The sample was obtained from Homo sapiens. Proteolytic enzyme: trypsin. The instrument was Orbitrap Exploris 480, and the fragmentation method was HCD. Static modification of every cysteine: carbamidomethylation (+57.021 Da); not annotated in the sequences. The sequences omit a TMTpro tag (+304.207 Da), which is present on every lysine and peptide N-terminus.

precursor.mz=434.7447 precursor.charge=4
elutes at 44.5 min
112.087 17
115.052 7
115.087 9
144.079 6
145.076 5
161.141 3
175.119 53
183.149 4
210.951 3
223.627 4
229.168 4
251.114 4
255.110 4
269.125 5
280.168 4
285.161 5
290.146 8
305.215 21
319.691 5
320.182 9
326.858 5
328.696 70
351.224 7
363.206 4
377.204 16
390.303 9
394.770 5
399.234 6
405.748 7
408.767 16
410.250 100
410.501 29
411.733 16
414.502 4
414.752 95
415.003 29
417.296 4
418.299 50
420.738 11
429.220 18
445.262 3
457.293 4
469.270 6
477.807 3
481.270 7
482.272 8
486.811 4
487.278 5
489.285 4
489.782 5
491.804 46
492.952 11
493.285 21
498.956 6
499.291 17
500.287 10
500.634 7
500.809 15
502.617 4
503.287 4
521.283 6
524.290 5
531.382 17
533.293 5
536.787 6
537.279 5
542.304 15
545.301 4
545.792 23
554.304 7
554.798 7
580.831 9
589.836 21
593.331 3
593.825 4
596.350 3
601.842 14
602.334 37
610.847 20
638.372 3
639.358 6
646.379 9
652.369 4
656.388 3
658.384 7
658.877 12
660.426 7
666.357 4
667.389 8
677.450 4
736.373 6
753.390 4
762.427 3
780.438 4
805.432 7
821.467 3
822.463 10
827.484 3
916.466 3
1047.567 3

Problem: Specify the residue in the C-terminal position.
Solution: R, that is, arginine.

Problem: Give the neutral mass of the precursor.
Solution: 1734.950 Da [(m/z − 1.00728) × 4].

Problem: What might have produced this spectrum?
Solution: {"LLERPS(ph)PIRDR": "99%"}

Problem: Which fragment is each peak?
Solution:
410.250: parent-98^4+
328.696: y(5)^2+
175.119: y(1)
418.299: b(1)
491.804: b(6)-98^2+
410.501: parent-98^4+ iso1
305.215: whole tag
610.847: y(10)-98^2+
429.220: y(3)-17
112.087: Imm-R-17
531.382: b(2)
408.767: b(4)^2+
411.733: y(7)-98^2+
542.304: y(4)-17
822.463: y(7)-98
320.182: y(5)-17^2+
390.303: a(1)
290.146: y(2)
482.272: int(PIRD)
554.304: y(9)-98^2+
660.426: b(3)
521.283: b(10)^3+
639.358: y(5)-17
399.234: int(LER)
489.782: y(8)-98^2+
319.691: y(5)-18^2+
457.293: b(5)^2+
223.627: y(3)^2+
280.168: y(4)^2+
363.206: y(6)-98^2+
656.388: y(5)
638.372: y(5)-18